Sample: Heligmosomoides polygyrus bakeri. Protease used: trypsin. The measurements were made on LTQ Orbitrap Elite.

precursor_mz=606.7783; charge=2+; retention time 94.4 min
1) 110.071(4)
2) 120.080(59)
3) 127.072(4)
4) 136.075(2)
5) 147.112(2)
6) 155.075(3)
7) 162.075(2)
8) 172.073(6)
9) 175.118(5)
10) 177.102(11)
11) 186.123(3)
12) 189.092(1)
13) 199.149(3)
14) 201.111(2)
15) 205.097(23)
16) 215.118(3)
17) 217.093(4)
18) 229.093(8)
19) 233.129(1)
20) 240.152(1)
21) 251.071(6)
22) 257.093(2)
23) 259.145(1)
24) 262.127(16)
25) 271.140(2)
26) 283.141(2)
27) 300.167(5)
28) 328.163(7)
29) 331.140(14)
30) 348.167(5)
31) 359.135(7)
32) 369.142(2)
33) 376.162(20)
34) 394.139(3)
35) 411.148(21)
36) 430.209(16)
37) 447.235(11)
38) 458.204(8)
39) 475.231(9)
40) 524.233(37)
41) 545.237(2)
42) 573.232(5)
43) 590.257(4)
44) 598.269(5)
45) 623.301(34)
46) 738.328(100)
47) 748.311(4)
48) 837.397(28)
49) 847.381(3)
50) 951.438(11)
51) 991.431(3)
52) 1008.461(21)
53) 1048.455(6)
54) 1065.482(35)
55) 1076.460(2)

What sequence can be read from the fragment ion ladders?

The precursor sits at m/z 606.7783 with charge 2+, so the neutral mass is 1211.542 Da.

Start at 19.018 (water plus a proton) and follow the y series from the C-terminus:
y1 175.118: +156.100 = R
y3 411.148: +236.030 = a gap that could be C(+45.99) + S
y4 524.233: +113.085 = L/I
y5 623.301: +99.068 = V
y6 738.328: +115.027 = D
y7 837.397: +99.069 = V
y8 951.438: +114.041 = N
y9 1008.461: +57.023 = G
y10 1065.482: +57.021 = G
End of the y ladder to MH+: 147.07 = F

Reading the b ions from the N-terminus, with a proton (1.007) as the start:
b2 205.097: +204.090 = a gap that could be F + G
b4 376.162: +171.065 = a gap that could be G + N
b5 475.231: +99.069 = V
b6 590.257: +115.026 = D

These singly charged ions give only part of the sequence: FGGNVDVL<236.030>R. L = Leu or Ile.

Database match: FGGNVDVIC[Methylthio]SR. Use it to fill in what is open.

236.030 = C[Methylthio]S (calculated 236.029)
Peptide mass: 1211.543 Da (calculated).

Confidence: 0.99
Labelled peaks:
* 120.080 = immonium F
* 172.073 = int GN
* 175.118 = y_1
* 177.102 = a_2
* 205.097 = b_2
* 229.093 = int GGN
* 271.140 = int GNV
* 328.163 = int GGNV
* 348.167 = a_4
* 359.135 = b_4-NH3
* 376.162 = b_4
* 411.148 = y_3
* 447.235 = a_5
* 458.204 = b_5-NH3
* 475.231 = b_5
* 524.233 = y_4
* 573.232 = b_6-NH3
* 590.257 = b_6
* 598.269 = prec-NH3++
* 623.301 = y_5
* 738.328 = y_6
* 837.397 = y_7
* 951.438 = y_8
* 991.431 = y_9-NH3
* 1008.461 = y_9
* 1048.455 = y_10-NH3
* 1065.482 = y_10